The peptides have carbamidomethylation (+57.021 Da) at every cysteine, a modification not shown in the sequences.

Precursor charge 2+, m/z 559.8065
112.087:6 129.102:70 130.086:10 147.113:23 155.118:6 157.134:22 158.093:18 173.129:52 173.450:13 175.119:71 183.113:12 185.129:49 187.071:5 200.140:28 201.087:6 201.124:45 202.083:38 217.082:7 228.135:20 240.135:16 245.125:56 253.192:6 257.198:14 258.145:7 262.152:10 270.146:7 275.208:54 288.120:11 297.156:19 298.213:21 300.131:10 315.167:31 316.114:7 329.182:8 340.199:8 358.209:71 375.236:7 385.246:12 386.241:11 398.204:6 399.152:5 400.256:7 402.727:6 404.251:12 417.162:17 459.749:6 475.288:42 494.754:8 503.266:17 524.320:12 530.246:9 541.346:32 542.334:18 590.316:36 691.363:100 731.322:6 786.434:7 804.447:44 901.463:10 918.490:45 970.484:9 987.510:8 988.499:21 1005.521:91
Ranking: {"ISNLTDAEKK": 0.99}
Formula: C47H83N13O18
Error: +0.5 ppm
Matched intensity: 66%
Backbone bonds with an ion: 9 of 9
Protein match: threonine ammonia-lyase (ilvA, D5RDB3)
Location: 59-68
Species: Fusobacterium nucleatum
Observed mass: 1117.598 Da
Order not shown by the fragments: none
Fragment assignments:
129.102: y1-H2O
130.086: y1-NH3
147.113: y1
173.129: a2
183.113: b2-H2O
187.071: int. DA
200.140: int. NL-CO
201.087: int. AE
201.124: b2
202.083: int. SN
217.082: int. TD
228.135: int. NL
240.135: int. EK-H2O
257.198: y2-H2O
258.145: int. EK
275.208: y2
288.120: int. TDA
297.156: b3-H2O
315.167: b3
316.114: int. DAE
329.182: int. NLT
386.241: y3-H2O
402.727: y7(2+)
404.251: y3
417.162: int. TDAE
459.749: y8(2+)
475.288: y4
494.754: y9-NH3(2+)
503.266: y9(2+)
590.316: y5
691.363: y6
786.434: y7-H2O
804.447: y7
901.463: y8-NH3
918.490: y8
987.510: y9-H2O
988.499: y9-NH3
1005.521: y9

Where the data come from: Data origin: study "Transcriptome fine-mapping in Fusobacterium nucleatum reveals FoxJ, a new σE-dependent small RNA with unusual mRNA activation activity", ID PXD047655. Sample from Fusobacterium nucleatum subsp. nucleatum ATCC 23726. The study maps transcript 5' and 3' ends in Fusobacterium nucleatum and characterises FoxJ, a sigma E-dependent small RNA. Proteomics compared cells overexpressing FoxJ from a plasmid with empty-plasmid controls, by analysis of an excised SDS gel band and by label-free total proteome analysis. Experimental condition: strain: ATCC 23726; material: cells; genome: NZ_CP028109.1. The digestion used trypsin. The fragmentation method was HCD, and the measurements were made on Orbitrap Fusion.